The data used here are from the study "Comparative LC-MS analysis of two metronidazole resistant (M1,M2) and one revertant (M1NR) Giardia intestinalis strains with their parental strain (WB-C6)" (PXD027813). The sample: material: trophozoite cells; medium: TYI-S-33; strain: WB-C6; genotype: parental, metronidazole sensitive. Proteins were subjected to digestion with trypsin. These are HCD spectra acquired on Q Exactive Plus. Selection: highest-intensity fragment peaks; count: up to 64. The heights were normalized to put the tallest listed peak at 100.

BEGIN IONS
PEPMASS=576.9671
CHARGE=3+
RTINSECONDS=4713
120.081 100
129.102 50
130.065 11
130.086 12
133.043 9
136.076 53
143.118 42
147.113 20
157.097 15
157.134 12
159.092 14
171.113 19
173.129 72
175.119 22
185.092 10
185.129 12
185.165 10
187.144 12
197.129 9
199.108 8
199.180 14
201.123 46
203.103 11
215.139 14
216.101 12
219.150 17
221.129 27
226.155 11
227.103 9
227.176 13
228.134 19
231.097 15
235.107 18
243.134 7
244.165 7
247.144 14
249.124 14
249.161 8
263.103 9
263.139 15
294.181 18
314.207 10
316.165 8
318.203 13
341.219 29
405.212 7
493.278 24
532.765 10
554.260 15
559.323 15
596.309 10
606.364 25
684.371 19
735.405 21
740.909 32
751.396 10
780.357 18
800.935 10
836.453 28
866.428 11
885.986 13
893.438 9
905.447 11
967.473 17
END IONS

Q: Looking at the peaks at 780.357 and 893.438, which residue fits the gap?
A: Observed difference: 113.081. Matching residue: leucine or isoleucine (L/I). Residue mass: 113.084.

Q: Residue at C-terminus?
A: K, that is, lysine.

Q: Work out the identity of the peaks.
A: 147.11 (y1 +K), 294.18 (y2 +F), 493.28 (y4 +AQ), 247.14 (y4^2), 606.36 (y5 +I), 735.41 (y6 +E), 836.45 (y7 +T), 263.10 (b2 +FD), 554.26 (b4 +KY), 780.36 (b6 +PE), 893.44 (b7 +I), 129.10 (y1-18), 130.09 (y1-17), 405.21 (y3-17), 235.11 (a2), 120.08 (immonium F), 136.08 (immonium Y)

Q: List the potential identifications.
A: FDKYPEITEIAQFK
How sure: very strong, 99%
Other contenders: none close

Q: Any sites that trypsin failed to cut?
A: 1: after K3.

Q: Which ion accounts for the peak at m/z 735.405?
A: The peak at m/z 735.405 is y6: the last 6 residues (EIAQFK), charge 1+.

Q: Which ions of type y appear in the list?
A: y1, y2, y4, y5, y6 and y7.

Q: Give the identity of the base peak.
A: m/z 120.081 is labelled immonium F, which refers to the immonium ion of phenylalanine.